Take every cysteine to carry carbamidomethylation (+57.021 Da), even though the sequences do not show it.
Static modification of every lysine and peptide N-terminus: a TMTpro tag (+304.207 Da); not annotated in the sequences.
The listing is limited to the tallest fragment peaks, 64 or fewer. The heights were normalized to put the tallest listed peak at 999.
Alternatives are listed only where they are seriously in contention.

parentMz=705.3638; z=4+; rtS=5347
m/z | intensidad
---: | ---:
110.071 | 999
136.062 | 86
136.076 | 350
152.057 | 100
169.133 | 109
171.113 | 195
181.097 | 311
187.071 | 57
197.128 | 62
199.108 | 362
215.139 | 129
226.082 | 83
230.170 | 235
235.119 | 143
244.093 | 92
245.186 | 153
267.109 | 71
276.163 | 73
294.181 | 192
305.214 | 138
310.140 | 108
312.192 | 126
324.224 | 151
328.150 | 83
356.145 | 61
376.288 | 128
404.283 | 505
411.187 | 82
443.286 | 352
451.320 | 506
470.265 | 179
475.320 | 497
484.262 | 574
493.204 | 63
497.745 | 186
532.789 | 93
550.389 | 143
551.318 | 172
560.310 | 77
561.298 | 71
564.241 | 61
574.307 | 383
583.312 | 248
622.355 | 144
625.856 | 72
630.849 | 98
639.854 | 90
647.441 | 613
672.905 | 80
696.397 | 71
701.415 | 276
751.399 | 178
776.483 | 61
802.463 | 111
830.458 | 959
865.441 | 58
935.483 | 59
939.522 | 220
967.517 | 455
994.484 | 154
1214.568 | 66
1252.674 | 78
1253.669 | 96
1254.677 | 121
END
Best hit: VM[+15.9949]AENEYGIGEPTETTEPVK
Estimated confidence: 99%
Mods: oxidation on M2
Molecular formula: C110[13C]14H198N24[15N]4O43S
Mass error: +0.8 ppm
Cleavages seen: 11 of 19
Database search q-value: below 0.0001
From protein: Titin (TTN, Q8WZ42)
Order not shown by the fragments: Y7-G8, I9-T16
Peak assignments: Imm-Y 136.076 | cleaved tag 305.214 | int(EPT-H2O) 310.140 | y3²⁺ 324.224 | int(EPT) 328.150 | a1 376.288 | b1 404.283 | y1 451.320 | y2 550.389 | b2 551.318 | b3 622.355 | y3 647.441 | b4 751.399 | y4 776.483 | b5 865.441 | b6 994.484 | b8 1214.568

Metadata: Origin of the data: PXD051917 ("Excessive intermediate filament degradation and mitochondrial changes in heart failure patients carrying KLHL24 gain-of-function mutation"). The sample is from Homo sapiens. Digestion of the proteins employed trypsin. The mass spectrometer used was Orbitrap Exploris 480, with HCD as the fragmentation method.